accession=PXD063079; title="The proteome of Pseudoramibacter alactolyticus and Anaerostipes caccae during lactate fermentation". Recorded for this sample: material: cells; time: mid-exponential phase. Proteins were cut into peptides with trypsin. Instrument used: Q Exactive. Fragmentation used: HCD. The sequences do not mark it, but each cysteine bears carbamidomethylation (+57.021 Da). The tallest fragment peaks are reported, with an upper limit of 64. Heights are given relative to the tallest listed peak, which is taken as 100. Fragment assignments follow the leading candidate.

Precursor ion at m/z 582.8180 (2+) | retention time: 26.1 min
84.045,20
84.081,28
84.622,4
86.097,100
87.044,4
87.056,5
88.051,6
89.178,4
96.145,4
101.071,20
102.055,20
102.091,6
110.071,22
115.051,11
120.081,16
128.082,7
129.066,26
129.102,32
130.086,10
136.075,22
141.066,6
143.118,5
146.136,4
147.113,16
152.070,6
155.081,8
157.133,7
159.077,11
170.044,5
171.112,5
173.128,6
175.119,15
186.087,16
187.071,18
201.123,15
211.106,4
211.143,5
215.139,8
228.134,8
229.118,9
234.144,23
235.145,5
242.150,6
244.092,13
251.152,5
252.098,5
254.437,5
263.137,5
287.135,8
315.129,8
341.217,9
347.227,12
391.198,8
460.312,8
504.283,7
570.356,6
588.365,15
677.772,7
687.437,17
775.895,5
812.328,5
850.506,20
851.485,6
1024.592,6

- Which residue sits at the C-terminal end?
  That is lysine (K).

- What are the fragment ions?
  * 147.11 = y1 +K
* 234.14 = y2 +S
* 347.23 = y3 +I
* 460.31 = y4 +I
* 588.37 = y5 +Q
* 687.44 = y6 +V
* 850.51 = y7 +Y
* 129.07 = b2 +AG
* 186.09 = b3 +G
* 315.13 = b4 +E
* 129.10 = y1-H2O
* 130.09 = y1-NH3
* 570.36 = y5-H2O
* 101.07 = a2
* 287.14 = a4
* 87.06 = GG-CO internal
* 115.05 = GG internal
* 159.08 = GE-CO internal
* 173.13 = IS-CO internal
* 187.07 = GE internal
* 201.12 = IS internal
* 228.13 = VQ internal
* 235.15 = YV-CO internal
* 242.15 = QI internal
* 244.09 = GGE internal
* 263.14 = YV internal
* 341.22 = VQI internal
* 391.20 = YVQ internal
* 504.28 = YVQI internal
* 84.05 = Imm-E-H2O
* 84.08 = Imm-K-NH3
* 86.10 = Imm-L/I
* 102.06 = Imm-E
* 136.08 = Imm-Y

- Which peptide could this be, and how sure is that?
  AGGEYVQIISK (0.99)

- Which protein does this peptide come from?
  Pyruvate kinase (pyk, E6MFV3, Pseudoramibacter alactolyticus), residues 214 to 224.

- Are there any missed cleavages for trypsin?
  Missed cleavages: none.